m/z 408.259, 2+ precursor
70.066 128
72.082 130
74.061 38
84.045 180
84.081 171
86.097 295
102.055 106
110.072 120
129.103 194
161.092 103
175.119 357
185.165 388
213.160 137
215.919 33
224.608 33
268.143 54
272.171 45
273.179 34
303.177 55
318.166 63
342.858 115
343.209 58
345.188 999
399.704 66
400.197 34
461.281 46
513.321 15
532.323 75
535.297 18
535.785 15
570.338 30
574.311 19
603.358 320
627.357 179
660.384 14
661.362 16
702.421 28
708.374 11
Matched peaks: 175.119 = y1, 461.281 = y4, 532.323 = y5, 603.358 = y6, 702.421 = y7, 213.160 = b2, 343.209 = y3-NH3, 185.165 = a2, 72.082 = immonium V, 74.061 = immonium T, 84.081 = immonium K-NH3, 86.097 = immonium L/I
Candidate peptides:
- LVAATGKR	0.99
Matched intensity: 43%; Bond coverage: 5 of 7; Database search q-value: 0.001; Source protein: Peroxisomal 2,4-dienoyl-CoA reductase [(3E)-enoyl-CoA-producing] (Decr2, Q9WV68); Protein's organism: Mus musculus; Residues the ladder does not order: T5-K7

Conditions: The sample material stems from Mus musculus. Experimental condition: material: nuclear extract; extract: GFP-trap immunoprecipitate. Digest: trypsin. Instrument = Q Exactive HF-X; fragmentation = HCD.